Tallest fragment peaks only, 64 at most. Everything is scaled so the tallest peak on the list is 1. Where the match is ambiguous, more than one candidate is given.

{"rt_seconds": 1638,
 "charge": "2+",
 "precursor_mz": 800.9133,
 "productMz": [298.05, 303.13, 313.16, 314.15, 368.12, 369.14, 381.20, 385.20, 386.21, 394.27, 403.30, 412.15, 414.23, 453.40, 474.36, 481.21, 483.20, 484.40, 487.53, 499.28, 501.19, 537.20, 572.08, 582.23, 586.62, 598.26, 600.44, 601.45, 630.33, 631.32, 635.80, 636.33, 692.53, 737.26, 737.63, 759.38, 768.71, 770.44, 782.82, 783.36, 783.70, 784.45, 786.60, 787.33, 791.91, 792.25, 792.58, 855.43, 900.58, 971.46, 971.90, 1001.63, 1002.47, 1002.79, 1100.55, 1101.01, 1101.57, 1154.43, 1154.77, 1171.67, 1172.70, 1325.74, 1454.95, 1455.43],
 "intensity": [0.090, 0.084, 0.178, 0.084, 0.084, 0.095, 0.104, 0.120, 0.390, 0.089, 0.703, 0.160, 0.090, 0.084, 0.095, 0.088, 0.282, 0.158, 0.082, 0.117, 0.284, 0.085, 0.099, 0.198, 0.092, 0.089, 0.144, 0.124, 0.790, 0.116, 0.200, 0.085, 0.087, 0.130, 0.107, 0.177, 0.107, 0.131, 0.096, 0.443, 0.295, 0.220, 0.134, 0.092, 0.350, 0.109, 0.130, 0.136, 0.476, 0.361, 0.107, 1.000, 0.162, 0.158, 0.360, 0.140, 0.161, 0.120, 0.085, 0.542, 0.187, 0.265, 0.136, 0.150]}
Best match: GGSEVAVTNRPGTVEK (99%)
Modified residues: none; Formula: C66H113N21O25; Monoisotopic mass: 1599.8216 Da; Precursor error: -6.0 ppm; Matched intensity: 50%; Source protein: NAD-dependent epimerase/dehydratase domain-containing protein (AB1Y20_022129, A0AB34JHW8); Location: 250-265; Species: Prymnesium parvum; Observed mass: 1599.812 Da; Order taken from the database: G1-E4, P11-V14, E15-K16
Peaks accounted for: 1001.63 y9 | 630.33 y6 | 1171.67 y11 | 900.58 y8 | 971.46 b10 | 1100.55 y10 | 791.91 p-H2O^2 | 501.19 b6 | 483.20 b6-H2O | 1325.74 b14 | 635.80 y12^2 | 582.23 b7-H2O | 1172.70 y11 isotope | 313.16 b4-H2O | 1002.47 y9 isotope | 412.15 b5-H2O | 600.44 b7 | 786.60 y7 | 631.32 y6 isotope | 586.62 y11^2 | 303.13 a4

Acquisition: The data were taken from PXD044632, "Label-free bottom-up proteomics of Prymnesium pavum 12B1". Source species: Prymnesium parvum. Bottom-up label-free proteomics of the haptophyte alga Prymnesium parvum strain 12B1, aimed at finding tryptic peptides that confirm expression of the putative giant PKZILLA polyketide synthase proteins. One cell pellet was digested and injected three times as technical replicates. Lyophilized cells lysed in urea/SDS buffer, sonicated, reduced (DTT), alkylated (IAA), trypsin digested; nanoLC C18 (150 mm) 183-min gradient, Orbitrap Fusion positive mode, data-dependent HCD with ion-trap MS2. Proteins were proteolysed with trypsin. Setup: Orbitrap Fusion, CID. Fragment m/z values are accurate only to about 0.5.